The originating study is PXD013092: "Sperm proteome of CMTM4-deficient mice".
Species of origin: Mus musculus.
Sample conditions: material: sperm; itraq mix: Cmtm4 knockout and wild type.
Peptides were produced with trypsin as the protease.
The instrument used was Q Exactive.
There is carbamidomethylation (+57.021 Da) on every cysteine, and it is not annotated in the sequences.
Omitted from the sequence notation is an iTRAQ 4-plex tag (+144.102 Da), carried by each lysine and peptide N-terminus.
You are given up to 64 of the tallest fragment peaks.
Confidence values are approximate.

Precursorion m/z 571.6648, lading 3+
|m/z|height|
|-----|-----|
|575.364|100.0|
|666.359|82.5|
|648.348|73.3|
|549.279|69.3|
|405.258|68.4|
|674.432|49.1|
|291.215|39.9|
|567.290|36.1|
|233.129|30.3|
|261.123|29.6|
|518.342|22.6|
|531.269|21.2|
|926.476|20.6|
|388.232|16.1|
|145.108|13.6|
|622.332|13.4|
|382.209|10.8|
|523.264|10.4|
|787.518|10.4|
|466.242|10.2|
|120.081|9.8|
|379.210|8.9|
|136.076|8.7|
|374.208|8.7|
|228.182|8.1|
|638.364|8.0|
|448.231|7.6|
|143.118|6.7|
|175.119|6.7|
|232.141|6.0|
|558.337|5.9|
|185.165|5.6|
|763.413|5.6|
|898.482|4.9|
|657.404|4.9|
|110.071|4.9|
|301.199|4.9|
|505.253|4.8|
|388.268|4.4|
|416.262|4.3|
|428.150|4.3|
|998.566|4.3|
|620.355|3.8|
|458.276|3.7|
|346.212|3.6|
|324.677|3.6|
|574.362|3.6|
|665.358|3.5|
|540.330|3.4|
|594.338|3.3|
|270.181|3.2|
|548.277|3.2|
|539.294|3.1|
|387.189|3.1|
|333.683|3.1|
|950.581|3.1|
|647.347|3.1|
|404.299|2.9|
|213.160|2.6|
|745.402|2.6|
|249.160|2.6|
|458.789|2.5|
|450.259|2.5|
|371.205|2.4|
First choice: SFSTVPYIVGINK 99%
Precursor error: -1.6 ppm; Explained intensity: 83%
Assigned peaks:
y1	291.215
y2	405.258
y3	518.342
y4	575.364
y5	674.432
y6	787.518
y7	950.581
b1	232.141
b2	379.210
b3	466.242
b4	567.290
b5	666.359
b6	763.413
b7	926.476
y2-NH3	388.232
y4-NH3	558.337
y5-NH3	657.404
b3-H2O	448.231
b4-H2O	549.279
b5-H2O	648.348
b6-H2O	745.402
a4	539.294
a5	638.364
a7	898.482
IV-CO internal	185.165
IV internal	213.160
PY-CO internal	233.129
PY internal	261.123
IVG internal	270.181
PYI internal	374.208
imm(F)	120.081
imm(Y)	136.076
whole tag	145.108